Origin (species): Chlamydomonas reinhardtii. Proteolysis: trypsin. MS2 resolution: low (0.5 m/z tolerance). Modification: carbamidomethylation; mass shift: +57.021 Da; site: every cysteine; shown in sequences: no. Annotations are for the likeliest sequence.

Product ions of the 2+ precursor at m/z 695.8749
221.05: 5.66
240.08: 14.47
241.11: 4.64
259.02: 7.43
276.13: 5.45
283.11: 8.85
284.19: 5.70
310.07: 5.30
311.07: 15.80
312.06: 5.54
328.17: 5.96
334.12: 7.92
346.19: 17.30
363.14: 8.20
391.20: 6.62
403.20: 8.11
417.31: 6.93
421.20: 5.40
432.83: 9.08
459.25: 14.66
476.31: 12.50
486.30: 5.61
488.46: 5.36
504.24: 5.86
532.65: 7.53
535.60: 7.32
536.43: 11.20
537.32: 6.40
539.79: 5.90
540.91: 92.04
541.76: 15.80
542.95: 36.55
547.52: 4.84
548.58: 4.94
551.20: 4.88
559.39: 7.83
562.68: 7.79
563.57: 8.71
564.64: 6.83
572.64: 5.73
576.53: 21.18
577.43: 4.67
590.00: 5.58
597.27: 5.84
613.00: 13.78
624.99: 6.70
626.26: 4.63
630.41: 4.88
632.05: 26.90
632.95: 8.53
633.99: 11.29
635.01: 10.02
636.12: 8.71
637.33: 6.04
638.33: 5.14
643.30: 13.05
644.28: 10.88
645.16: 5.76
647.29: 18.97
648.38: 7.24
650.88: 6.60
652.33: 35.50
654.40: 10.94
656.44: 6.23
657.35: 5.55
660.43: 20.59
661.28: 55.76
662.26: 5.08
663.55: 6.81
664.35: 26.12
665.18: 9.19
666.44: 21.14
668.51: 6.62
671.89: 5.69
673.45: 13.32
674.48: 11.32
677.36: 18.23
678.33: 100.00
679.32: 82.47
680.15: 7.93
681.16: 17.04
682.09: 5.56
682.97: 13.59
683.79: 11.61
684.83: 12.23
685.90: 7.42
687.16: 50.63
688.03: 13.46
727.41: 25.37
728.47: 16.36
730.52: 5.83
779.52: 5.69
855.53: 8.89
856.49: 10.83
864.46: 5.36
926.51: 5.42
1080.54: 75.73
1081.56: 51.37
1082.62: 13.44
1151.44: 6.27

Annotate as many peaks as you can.
346.19: y4
417.31: y5 +A
559.39: y7 +AA
630.41: y8 +A
727.41: y9 +P
855.53: y10 +Q
1080.54: y12 +PQ
540.91: y12^2+
576.53: y13^2+ +A
660.43: y15^2+ +PA
240.08: b3 +APA
311.07: b4 +A
664.35: b7 +PQQ
328.17: y4-H2O
647.29: b7-NH3
283.11: a4
687.16: p-H2O^2+
648.38: b7-NH3 M+1
665.18: b7 M+1
1081.56: y12 M+1

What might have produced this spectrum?
APAAPQQPAAAAAGAK (confident)

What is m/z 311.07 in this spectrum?
The signal at m/z 311.07 corresponds to b4, namely the first 4 residues (APAA), charge 1+.